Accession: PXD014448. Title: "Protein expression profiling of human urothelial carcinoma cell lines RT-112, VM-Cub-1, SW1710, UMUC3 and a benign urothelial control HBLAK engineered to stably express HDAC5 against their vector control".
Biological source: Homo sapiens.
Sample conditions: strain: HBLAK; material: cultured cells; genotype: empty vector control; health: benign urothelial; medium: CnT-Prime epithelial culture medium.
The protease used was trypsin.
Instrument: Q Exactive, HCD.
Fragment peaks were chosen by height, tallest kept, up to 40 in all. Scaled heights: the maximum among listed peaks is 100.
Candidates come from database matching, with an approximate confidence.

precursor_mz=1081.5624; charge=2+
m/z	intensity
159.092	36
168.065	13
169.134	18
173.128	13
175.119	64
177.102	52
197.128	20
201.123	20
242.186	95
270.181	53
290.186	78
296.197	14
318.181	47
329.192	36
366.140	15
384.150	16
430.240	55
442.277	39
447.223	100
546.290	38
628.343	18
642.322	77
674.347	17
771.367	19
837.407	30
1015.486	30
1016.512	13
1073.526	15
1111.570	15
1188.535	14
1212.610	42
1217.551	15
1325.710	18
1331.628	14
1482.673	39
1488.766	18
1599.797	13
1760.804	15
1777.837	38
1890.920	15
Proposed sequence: (+57.02)-FLEVQYLTGGLIEPDTPGR
Confidence in the match: medium
Neutral mass: 2161.110 Da
Assignments: y_1 +R (175.119); y_3 +PG (329.192); y_4 +T (430.240); y_6 +PD (642.322); y_7 +E (771.367); y_11 (1111.570); y_12 +T (1212.610); y_13 +L (1325.710); y_14 +Y (1488.766); b_2 +(+57.02)-FL (318.181); b_3 +E (447.223); b_4 +V (546.290); b_5 +Q (674.347); b_6 +Y (837.407); y_15-17 (1599.797); a_1 (177.102); a_2 (290.186)